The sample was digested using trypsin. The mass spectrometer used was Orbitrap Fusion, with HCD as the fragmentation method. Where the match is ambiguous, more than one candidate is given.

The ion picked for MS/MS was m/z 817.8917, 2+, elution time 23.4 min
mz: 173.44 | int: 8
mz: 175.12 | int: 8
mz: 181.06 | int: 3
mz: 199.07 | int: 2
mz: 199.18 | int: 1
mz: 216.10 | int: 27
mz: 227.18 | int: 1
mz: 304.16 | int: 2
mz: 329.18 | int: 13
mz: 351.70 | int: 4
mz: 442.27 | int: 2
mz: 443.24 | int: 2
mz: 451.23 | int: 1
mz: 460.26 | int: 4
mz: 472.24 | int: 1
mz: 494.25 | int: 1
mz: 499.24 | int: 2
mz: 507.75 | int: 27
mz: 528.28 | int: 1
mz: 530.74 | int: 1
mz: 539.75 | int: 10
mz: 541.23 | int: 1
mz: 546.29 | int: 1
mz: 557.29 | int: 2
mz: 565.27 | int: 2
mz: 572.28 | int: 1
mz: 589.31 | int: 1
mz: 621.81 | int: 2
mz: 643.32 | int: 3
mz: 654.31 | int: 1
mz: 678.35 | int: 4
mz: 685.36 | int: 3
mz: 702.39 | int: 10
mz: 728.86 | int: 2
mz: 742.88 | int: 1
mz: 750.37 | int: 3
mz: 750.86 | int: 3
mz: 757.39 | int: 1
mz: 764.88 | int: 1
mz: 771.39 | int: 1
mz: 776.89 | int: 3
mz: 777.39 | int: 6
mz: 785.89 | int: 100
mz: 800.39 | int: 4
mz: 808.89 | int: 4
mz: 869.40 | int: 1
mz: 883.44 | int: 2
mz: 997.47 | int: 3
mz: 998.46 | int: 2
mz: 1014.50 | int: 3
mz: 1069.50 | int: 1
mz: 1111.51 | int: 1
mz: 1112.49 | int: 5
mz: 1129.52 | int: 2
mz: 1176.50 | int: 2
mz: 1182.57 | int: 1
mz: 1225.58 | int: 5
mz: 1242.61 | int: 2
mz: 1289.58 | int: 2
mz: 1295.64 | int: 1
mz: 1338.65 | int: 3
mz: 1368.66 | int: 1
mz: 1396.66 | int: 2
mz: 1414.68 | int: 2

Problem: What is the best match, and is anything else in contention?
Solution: SQLLDNM(ox)DLERER
Conf.: 99%
Alternatives: none in contention

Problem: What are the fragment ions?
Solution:
175.12  y1
199.07  b2-NH3
216.10  b2
304.16  y2
329.18  b3
442.27  b4
443.24  y3-NH3
460.26  y3
507.75  y8-CH4SO++
528.28  internal LERE
530.74  y8-H2O++
539.75  y8++
557.29  b5
572.28  y4-NH3
589.31  y4
654.31  b6-NH3
685.36  y5-NH3
702.39  y5
785.89  parent-CH4SO++
800.39  y6-NH3
808.89  parent-H2O++
869.40  b8-CH4SO
1014.50  y8-CH4SO
1129.52  y9-CH4SO
1176.50  y9-NH3
1242.61  y10-CH4SO
1289.58  y10-NH3
1396.66  b12-CH4SO

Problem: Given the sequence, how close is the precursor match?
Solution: Theoretical m/z 817.8938; mass error -2.5 ppm.